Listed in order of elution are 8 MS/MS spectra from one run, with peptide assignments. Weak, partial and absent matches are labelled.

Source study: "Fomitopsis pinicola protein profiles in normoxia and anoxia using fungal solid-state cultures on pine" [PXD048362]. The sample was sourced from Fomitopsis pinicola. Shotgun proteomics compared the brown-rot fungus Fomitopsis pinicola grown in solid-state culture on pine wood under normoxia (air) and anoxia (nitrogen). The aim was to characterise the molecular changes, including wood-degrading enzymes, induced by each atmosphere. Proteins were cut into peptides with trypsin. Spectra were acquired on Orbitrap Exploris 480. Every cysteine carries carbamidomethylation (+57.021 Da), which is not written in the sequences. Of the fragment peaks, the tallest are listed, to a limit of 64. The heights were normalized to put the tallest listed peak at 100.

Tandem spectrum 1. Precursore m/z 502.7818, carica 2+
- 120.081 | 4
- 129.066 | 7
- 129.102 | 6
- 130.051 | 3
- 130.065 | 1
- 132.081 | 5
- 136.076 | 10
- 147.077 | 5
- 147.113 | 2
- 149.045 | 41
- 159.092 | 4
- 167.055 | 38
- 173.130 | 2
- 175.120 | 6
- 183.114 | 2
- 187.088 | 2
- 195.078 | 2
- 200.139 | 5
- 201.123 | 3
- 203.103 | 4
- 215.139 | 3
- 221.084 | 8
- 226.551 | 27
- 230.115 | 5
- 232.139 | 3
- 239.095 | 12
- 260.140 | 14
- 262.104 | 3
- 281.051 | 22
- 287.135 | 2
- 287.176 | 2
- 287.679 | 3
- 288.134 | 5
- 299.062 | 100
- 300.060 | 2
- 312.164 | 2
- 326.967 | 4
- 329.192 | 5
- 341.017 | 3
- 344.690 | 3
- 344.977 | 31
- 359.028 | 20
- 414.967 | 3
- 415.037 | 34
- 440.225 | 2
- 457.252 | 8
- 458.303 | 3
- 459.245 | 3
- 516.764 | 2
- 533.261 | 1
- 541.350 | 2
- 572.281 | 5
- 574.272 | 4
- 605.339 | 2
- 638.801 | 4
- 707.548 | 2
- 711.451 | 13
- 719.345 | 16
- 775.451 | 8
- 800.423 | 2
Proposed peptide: TQGLM(ox)ILGR (confidence 0.90)
Ion assignments:
- 120.081 | 4 "?"
- 129.066 | 7 "?"
- 129.102 | 6 "?"
- 130.051 | 3 "?"
- 130.065 | 1 "?"
- 132.081 | 5 "?"
- 136.076 | 10 "?"
- 147.077 | 5 "?"
- 147.113 | 2 "?"
- 149.045 | 41 "?"
- 159.092 | 4 "?"
- 167.055 | 38 "?"
- 173.130 | 2 "?"
- 175.120 | 6 "y1"
- 183.114 | 2 "?"
- 187.088 | 2 "?"
- 195.078 | 2 "?"
- 200.139 | 5 "?"
- 201.123 | 3 "?"
- 203.103 | 4 "?"
- 215.139 | 3 "?"
- 221.084 | 8 "?"
- 226.551 | 27 "?"
- 230.115 | 5 "b2"
- 232.139 | 3 "y2"
- 239.095 | 12 "?"
- 260.140 | 14 "?"
- 262.104 | 3 "?"
- 281.051 | 22 "?"
- 287.135 | 2 "b3"
- 287.176 | 2 "?"
- 287.679 | 3 "?"
- 288.134 | 5 "?"
- 299.062 | 100 "?"
- 300.060 | 2 "?"
- 312.164 | 2 "?"
- 326.967 | 4 "?"
- 329.192 | 5 "?"
- 341.017 | 3 "?"
- 344.690 | 3 "?"
- 344.977 | 31 "?"
- 359.028 | 20 "?"
- 414.967 | 3 "?"
- 415.037 | 34 "?"
- 440.225 | 2 "?"
- 457.252 | 8 "?"
- 458.303 | 3 "y4"
- 459.245 | 3 "?"
- 516.764 | 2 "?"
- 533.261 | 1 "?"
- 541.350 | 2 "y5-64"
- 572.281 | 5 "?"
- 574.272 | 4 "?"
- 605.339 | 2 "y5"
- 638.801 | 4 "?"
- 707.548 | 2 "?"
- 711.451 | 13 "y7-64"
- 719.345 | 16 "?"
- 775.451 | 8 "y7"
- 800.423 | 2 "?"
Another precursor seems to contribute: TWFDQPGR, 2+, precursor 503.74. Ions: 288.134 b2 | 329.192 y3 | 457.252 y4 | 572.281 y5 | 719.345 y6

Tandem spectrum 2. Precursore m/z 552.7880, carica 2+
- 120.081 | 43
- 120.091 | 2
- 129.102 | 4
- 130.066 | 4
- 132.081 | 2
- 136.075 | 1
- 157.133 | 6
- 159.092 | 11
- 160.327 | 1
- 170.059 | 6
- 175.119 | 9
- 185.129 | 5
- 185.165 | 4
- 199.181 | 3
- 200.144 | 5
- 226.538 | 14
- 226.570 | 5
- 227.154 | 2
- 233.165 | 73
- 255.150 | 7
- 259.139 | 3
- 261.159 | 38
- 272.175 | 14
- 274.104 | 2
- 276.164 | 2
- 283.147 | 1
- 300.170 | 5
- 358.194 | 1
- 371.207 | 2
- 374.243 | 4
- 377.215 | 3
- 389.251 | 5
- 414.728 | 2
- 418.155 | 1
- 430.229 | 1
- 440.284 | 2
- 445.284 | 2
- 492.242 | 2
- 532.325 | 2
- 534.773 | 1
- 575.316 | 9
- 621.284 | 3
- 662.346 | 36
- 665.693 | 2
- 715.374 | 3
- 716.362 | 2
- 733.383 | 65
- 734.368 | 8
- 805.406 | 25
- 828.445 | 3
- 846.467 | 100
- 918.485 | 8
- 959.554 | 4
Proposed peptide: WLALEDTTR (confidence 0.99)
Ion assignments:
- 120.081 | 43 "?"
- 120.091 | 2 "?"
- 129.102 | 4 "?"
- 130.066 | 4 "?"
- 132.081 | 2 "?"
- 136.075 | 1 "?"
- 157.133 | 6 "?"
- 159.092 | 11 "immonium W"
- 160.327 | 1 "?"
- 170.059 | 6 "?"
- 175.119 | 9 "y1"
- 185.129 | 5 "?"
- 185.165 | 4 "?"
- 199.181 | 3 "?"
- 200.144 | 5 "?"
- 226.538 | 14 "?"
- 226.570 | 5 "?"
- 227.154 | 2 "?"
- 233.165 | 73 "?"
- 255.150 | 7 "?"
- 259.139 | 3 "y2-17"
- 261.159 | 38 "?"
- 272.175 | 14 "a2"
- 274.104 | 2 "?"
- 276.164 | 2 "y2"
- 283.147 | 1 "?"
- 300.170 | 5 "b2"
- 358.194 | 1 "?"
- 371.207 | 2 "b3"
- 374.243 | 4 "?"
- 377.215 | 3 "y3"
- 389.251 | 5 "?"
- 414.728 | 2 "?"
- 418.155 | 1 "?"
- 430.229 | 1 "?"
- 440.284 | 2 "?"
- 445.284 | 2 "?"
- 492.242 | 2 "y4"
- 532.325 | 2 "?"
- 534.773 | 1 "?"
- 575.316 | 9 "?"
- 621.284 | 3 "y5"
- 662.346 | 36 "?"
- 665.693 | 2 "?"
- 715.374 | 3 "?"
- 716.362 | 2 "y6-18"
- 733.383 | 65 "?"
- 734.368 | 8 "y6"
- 805.406 | 25 "y7"
- 828.445 | 3 "?"
- 846.467 | 100 "?"
- 918.485 | 8 "y8"
- 959.554 | 4 "?"

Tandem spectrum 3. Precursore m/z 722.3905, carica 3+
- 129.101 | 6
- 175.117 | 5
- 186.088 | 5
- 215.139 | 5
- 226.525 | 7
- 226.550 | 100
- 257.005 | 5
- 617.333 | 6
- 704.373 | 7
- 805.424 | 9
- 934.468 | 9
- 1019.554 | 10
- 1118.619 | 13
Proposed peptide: LLALNHEEVVIETSGSAGAVR (confidence 0.90)
Ion assignments:
- 129.101 | 6 "?"
- 175.117 | 5 "y1"
- 186.088 | 5 "?"
- 215.139 | 5 "?"
- 226.525 | 7 "?"
- 226.550 | 100 "?"
- 257.005 | 5 "?"
- 617.333 | 6 "y7"
- 704.373 | 7 "y8"
- 805.424 | 9 "y9"
- 934.468 | 9 "y10"
- 1019.554 | 10 "b9"
- 1118.619 | 13 "b10"

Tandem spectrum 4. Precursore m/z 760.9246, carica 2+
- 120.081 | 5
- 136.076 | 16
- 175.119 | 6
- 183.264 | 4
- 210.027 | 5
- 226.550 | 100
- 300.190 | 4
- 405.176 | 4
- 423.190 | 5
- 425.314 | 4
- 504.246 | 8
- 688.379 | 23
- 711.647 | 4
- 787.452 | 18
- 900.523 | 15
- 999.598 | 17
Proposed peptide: ASYTVVLVGATGGLGR (confidence 0.90)
Ion assignments:
- 120.081 | 5 "?"
- 136.076 | 16 "immonium Y"
- 175.119 | 6 "y1"
- 183.264 | 4 "?"
- 210.027 | 5 "?"
- 226.550 | 100 "?"
- 300.190 | 4 "?"
- 405.176 | 4 "b4-18"
- 423.190 | 5 "b4"
- 425.314 | 4 "?"
- 504.246 | 8 "b5-18"
- 688.379 | 23 "y8"
- 711.647 | 4 "?"
- 787.452 | 18 "y9"
- 900.523 | 15 "y10"
- 999.598 | 17 "y11"

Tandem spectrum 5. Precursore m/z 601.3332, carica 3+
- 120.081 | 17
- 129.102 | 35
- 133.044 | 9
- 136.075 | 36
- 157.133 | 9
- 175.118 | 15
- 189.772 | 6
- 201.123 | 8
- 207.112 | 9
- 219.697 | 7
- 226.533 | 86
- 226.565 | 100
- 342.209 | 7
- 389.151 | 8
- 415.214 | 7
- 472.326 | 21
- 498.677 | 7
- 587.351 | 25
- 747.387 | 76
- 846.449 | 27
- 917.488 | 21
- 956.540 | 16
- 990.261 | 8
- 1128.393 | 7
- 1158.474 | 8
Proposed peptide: IKVESVTQAVCDLALR (confidence 0.90)
Ion assignments:
- 120.081 | 17 "?"
- 129.102 | 35 "?"
- 133.044 | 9 "immonium C(cam)"
- 136.075 | 36 "?"
- 157.133 | 9 "?"
- 175.118 | 15 "y1"
- 189.772 | 6 "?"
- 201.123 | 8 "?"
- 207.112 | 9 "?"
- 219.697 | 7 "?"
- 226.533 | 86 "?"
- 226.565 | 100 "?"
- 342.209 | 7 "?"
- 389.151 | 8 "int(CDL)"
- 415.214 | 7 "y7-17^2"
- 472.326 | 21 "y4"
- 498.677 | 7 "?"
- 587.351 | 25 "y5"
- 747.387 | 76 "y6"
- 846.449 | 27 "y7"
- 917.488 | 21 "y8"
- 956.540 | 16 "b9"
- 990.261 | 8 "?"
- 1128.393 | 7 "?"
- 1158.474 | 8 "?"

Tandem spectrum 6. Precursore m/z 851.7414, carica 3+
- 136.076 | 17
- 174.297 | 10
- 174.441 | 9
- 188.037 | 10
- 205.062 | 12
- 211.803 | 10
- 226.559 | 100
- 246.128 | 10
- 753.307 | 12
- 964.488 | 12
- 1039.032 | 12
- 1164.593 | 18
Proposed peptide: GM(ox)CLNLEADNVGVSIFGNDRDIK (confidence 0.60)
Ion assignments:
- 136.076 | 17 "?"
- 174.297 | 10 "?"
- 174.441 | 9 "?"
- 188.037 | 10 "?"
- 205.062 | 12 "b2"
- 211.803 | 10 "?"
- 226.559 | 100 "?"
- 246.128 | 10 "?"
- 753.307 | 12 "?"
- 964.488 | 12 "y8"
- 1039.032 | 12 "?"
- 1164.593 | 18 "y10"

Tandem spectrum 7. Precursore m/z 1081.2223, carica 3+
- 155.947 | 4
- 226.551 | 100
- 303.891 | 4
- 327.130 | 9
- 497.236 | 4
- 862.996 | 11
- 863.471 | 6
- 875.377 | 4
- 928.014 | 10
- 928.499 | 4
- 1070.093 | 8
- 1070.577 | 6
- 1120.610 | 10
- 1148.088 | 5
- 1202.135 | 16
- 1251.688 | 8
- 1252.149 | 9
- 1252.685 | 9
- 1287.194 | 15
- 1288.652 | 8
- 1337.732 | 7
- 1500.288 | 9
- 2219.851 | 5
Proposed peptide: DQPNDVAVYTGIDEPGPLLRPLTYSQVQR (confidence 0.60)
Ion assignments:
- 155.947 | 4 "?"
- 226.551 | 100 "?"
- 303.891 | 4 "?"
- 327.130 | 9 "int(PND)"
- 497.236 | 4 "int(PNDVA)"
- 862.996 | 11 "y15^2"
- 863.471 | 6 "?"
- 875.377 | 4 "?"
- 928.014 | 10 "?"
- 928.499 | 4 "?"
- 1070.093 | 8 "y19^2"
- 1070.577 | 6 "?"
- 1120.610 | 10 "y20^2"
- 1148.088 | 5 "?"
- 1202.135 | 16 "y21^2"
- 1251.688 | 8 "y22^2"
- 1252.149 | 9 "?"
- 1252.685 | 9 "?"
- 1287.194 | 15 "y23^2"
- 1288.652 | 8 "?"
- 1337.732 | 7 "?"
- 1500.288 | 9 "?"
- 2219.851 | 5 "?"

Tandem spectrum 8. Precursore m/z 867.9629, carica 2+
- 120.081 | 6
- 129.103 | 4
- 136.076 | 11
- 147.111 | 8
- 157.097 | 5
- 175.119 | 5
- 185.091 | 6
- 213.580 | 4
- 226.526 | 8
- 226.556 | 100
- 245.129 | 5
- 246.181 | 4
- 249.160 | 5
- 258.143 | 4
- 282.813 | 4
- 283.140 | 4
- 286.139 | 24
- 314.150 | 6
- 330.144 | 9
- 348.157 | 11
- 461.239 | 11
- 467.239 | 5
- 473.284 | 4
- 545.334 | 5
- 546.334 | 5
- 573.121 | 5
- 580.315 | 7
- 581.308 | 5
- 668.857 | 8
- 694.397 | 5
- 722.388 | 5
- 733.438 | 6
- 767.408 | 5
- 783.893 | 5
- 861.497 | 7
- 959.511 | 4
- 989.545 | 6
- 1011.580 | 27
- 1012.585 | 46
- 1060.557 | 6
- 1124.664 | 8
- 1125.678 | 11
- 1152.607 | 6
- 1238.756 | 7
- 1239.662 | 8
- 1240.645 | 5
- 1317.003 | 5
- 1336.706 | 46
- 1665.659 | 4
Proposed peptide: ADVLPSYQQFIGQLR (confidence 0.99)
Ion assignments:
- 120.081 | 6 "immonium F"
- 129.103 | 4 "?"
- 136.076 | 11 "immonium Y"
- 147.111 | 8 "?"
- 157.097 | 5 "?"
- 175.119 | 5 "y1"
- 185.091 | 6 "?"
- 213.580 | 4 "?"
- 226.526 | 8 "?"
- 226.556 | 100 "?"
- 245.129 | 5 "?"
- 246.181 | 4 "?"
- 249.160 | 5 "?"
- 258.143 | 4 "a3"
- 282.813 | 4 "?"
- 283.140 | 4 "?"
- 286.139 | 24 "b3"
- 314.150 | 6 "?"
- 330.144 | 9 "int(PSY-18)"
- 348.157 | 11 "int(PSY)"
- 461.239 | 11 "int(LPSY)"
- 467.239 | 5 "?"
- 473.284 | 4 "y4"
- 545.334 | 5 "?"
- 546.334 | 5 "?"
- 573.121 | 5 "?"
- 580.315 | 7 "?"
- 581.308 | 5 "?"
- 668.857 | 8 "y11^2"
- 694.397 | 5 "?"
- 722.388 | 5 "?"
- 733.438 | 6 "y6"
- 767.408 | 5 "?"
- 783.893 | 5 "?"
- 861.497 | 7 "y7"
- 959.511 | 4 "?"
- 989.545 | 6 "y8"
- 1011.580 | 27 "?"
- 1012.585 | 46 "?"
- 1060.557 | 6 "?"
- 1124.664 | 8 "?"
- 1125.678 | 11 "?"
- 1152.607 | 6 "y9"
- 1238.756 | 7 "?"
- 1239.662 | 8 "y10"
- 1240.645 | 5 "?"
- 1317.003 | 5 "?"
- 1336.706 | 46 "y11"
- 1665.659 | 4 "?"